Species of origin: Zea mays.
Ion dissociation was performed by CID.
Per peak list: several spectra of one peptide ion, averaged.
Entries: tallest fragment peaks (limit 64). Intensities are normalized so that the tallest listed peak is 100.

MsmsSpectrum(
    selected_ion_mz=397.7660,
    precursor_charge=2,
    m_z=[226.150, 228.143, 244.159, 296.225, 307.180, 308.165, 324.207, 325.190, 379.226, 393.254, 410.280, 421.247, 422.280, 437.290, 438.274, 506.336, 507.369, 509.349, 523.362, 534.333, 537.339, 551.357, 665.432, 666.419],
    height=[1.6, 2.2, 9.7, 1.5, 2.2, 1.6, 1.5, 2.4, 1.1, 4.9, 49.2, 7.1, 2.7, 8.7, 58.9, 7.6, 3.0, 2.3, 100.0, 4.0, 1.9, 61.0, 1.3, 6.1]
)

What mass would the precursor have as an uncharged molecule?
By the relation M = (m/z − 1.00728) × 2, M is 793.517 Da.

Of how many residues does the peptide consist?
7 residues in total.

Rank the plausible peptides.
1) RAPLLPK, secure

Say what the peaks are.
a5 523.362; b5 551.357; b4 438.274; a4 410.280; y2 244.159; b4-NH3 421.247; b5-NH3 534.333; b3 325.190; b3-H2O 307.180; b2 228.143; b3-NH3 308.165; y2-H2O 226.150

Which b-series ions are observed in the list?
b2, b3, b4 and b5.

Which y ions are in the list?
y2.